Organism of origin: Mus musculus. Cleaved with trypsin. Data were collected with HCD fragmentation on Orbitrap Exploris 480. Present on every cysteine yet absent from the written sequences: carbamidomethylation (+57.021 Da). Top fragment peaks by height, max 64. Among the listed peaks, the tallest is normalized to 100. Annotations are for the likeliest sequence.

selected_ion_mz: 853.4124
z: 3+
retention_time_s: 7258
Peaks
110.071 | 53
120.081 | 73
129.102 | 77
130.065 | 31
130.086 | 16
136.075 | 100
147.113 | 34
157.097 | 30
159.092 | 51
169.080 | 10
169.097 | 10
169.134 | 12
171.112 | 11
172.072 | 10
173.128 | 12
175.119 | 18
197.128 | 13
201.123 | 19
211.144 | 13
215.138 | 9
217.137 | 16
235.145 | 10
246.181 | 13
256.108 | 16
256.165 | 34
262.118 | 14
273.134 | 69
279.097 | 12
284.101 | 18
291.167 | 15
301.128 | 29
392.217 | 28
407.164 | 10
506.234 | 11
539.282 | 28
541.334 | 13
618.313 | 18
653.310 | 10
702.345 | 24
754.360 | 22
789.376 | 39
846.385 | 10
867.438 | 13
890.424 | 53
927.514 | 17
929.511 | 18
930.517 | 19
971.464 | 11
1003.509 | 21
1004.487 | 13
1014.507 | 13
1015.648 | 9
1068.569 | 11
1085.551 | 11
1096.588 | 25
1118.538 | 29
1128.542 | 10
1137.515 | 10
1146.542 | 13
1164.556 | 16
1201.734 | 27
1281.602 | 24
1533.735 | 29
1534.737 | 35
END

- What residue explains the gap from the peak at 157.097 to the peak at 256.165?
  The gap comes to 99.068. The residue that fits is valine (V), residue mass 99.068.

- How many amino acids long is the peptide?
  24 residues long.

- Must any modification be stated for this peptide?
  No, none to report.

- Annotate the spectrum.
  147.11 y1 | 291.17 y3 | 392.22 y4 | 539.28 y5 | 702.35 y6 | 789.38 y7 | 890.42 y8 | 1003.51 y9 | 1118.54 y10 | 1281.60 y11 | 157.10 b2 | 256.17 b3 | 1164.56 b12 | 130.09 y1-NH3 | 1534.74 y14-H2O | 1146.54 b12-H2O | 129.10 a2 | 173.13 int. SI-CO | 197.13 int. LT-H2O | 201.12 int. SI | 215.14 int. LT | 279.10 int. YD | 120.08 imm. F | 136.08 imm. Y

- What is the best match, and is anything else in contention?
  1) GVVYGTDGKEASIYDLTSYFTGSK [firm]

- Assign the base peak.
  m/z 136.075 is imm. Y: the immonium ion of tyrosine.

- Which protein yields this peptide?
  Caspase-8 (Casp8, O89110), residues 323 to 346.